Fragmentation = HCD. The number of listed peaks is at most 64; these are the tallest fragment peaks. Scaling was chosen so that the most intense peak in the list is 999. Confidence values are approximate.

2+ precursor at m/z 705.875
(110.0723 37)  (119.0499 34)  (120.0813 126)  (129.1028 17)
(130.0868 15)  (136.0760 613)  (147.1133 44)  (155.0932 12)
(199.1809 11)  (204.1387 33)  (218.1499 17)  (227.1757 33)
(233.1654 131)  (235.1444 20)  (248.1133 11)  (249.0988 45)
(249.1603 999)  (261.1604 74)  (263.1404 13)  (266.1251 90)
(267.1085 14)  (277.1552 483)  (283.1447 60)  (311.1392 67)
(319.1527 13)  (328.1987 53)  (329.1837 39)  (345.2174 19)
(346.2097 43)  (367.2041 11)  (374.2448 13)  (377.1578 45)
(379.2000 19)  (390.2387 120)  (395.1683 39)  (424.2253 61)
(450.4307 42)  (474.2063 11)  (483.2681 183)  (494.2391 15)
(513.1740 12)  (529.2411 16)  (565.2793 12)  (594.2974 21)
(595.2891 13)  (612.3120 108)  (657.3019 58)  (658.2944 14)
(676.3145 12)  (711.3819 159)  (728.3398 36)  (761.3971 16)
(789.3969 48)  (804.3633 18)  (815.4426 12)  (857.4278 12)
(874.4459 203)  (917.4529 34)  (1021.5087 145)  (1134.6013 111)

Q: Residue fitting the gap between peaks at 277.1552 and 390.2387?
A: Taking the difference yields 113.0835, in agreement with leucine or isoleucine (L/I), residue mass 113.0841.

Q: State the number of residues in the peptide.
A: 11 residues in total.

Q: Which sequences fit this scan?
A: {"YILFYVEHQAK": "99%"}

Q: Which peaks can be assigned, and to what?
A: 110.0723: immonium H | 120.0813: immonium F | 129.1028: y1-H2O | 130.0868: y1-NH3 | 136.0760: immonium Y | 147.1133: y1 | 199.1809: int IL-CO | 218.1499: y2 | 227.1757: int IL | 233.1654: int LF-CO | 235.1444: int YV-CO | 249.0988: int EH-H2O | 249.1603: a2 | 261.1604: int LF | 263.1404: int YV | 266.1251: int HQ | 267.1085: int EH | 277.1552: b2 | 283.1447: int FY-CO | 311.1392: int FY | 328.1987: y3-H2O | 329.1837: y3-NH3 | 346.2097: y3 | 374.2448: int ILF | 377.1578: int EHQ-H2O | 390.2387: b3 | 395.1683: int EHQ | 424.2253: int LFY | 483.2681: y4 | 494.2391: int VEHQ | 529.2411: int YVEH | 594.2974: y5-H2O | 595.2891: y5-NH3 | 612.3120: y5 | 711.3819: y6 | 857.4278: y7-NH3 | 874.4459: y7 | 1021.5087: y8 | 1134.6013: y9

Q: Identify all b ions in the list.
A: b2 and b3.

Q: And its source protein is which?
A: Ubiquitin carboxyl-terminal hydrolase 3 (USP3, Q9Y6I4), residues 504 to 514.

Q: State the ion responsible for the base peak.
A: Peak at m/z 249.1603, assigned a2: the first 2 residues (YI), charge 1+, minus CO.

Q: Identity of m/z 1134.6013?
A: Peak at m/z 1134.6013, assigned y9: the last 9 residues (LFYVEHQAK), charge 1+.